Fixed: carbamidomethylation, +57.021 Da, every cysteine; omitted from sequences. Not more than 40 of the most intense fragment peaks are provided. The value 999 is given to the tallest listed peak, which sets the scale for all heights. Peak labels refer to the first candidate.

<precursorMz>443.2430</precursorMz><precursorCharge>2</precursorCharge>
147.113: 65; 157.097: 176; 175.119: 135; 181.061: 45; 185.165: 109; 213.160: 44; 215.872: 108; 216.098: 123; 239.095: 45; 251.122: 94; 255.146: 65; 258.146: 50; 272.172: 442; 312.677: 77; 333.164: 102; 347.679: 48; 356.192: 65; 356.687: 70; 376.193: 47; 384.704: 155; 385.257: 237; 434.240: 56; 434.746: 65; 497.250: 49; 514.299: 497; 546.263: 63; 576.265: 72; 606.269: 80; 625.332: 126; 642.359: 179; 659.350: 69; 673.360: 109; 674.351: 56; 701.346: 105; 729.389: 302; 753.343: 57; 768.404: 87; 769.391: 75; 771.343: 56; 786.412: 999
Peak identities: 175.119 -> y1 | 272.172 -> y2 | 385.257 -> y3 | 514.299 -> y4 | 642.359 -> y5 | 729.389 -> y6 | 786.412 -> y7 | 157.097 -> b2 | 255.146 -> y2-NH3 | 625.332 -> y5-NH3 | 312.677 -> y5-H2O++ | 356.192 -> y6-H2O++ | 356.687 -> y6-NH3++ | 768.404 -> y7-H2O | 769.391 -> y7-NH3 | 384.704 -> y7-H2O++ | 434.240 -> prec-H2O++ | 216.098 -> int SQ
Call: VGSQEIPR [99%]
Formula: C37H64N12O13 | Matched intensity: 72% | Cleavages seen: 7 of 7 | Residues whose order the peaks leave open: none

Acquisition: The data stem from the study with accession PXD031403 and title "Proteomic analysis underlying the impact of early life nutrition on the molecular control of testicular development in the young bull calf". Origin (species): Bos taurus. Experimental condition: material: testes parenchyma. Enzyme used for proteolysis: trypsin. Data were collected with HCD fragmentation on Q Exactive.